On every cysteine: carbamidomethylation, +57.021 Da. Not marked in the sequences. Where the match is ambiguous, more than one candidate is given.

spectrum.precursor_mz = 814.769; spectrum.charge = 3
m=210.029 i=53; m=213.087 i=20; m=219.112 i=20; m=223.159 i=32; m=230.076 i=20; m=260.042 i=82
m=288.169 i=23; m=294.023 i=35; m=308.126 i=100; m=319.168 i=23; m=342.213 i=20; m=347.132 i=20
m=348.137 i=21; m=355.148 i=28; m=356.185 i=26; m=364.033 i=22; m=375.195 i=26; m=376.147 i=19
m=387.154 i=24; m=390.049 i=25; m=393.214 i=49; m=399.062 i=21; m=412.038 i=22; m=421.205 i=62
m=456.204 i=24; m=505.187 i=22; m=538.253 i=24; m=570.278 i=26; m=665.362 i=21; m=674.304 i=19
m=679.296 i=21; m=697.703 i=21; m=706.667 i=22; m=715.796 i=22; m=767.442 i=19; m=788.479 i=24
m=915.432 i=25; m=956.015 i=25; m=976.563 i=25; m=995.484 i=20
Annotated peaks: 788.479 [y6]; 976.563 [y8]; 767.442 [y13^2]; 308.126 [b3]; 421.205 [b4]; 393.214 [a4]
Proposed peptide: SGYLIPDYELTTLSTPLQFKR, high
Chemical formula: C113H176N26O34
Monoisotopic mass: 2441.2842 Da
Matched intensity: 24%
Cleavages seen: 5 of 20
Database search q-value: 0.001
Protein match: Large ribosomal subunit protein mL50 (MRPL13, Q02204)
Residues: 167-187
Species: Saccharomyces cerevisiae
Precursor neutral mass: 2441.285 Da
Stretches of unproven order: S1-Y3, I5-Y8, E9-L13, S14-T15, P16-R21

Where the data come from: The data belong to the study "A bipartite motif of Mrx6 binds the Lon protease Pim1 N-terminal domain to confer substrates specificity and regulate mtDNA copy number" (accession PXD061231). The analysed material came from Saccharomyces cerevisiae. Experimental condition: material: mitochondria. Digestion protease: trypsin. The data come from impact II. Fragment m/z values are singly charged equivalents where a charge could be assigned, and as recorded otherwise.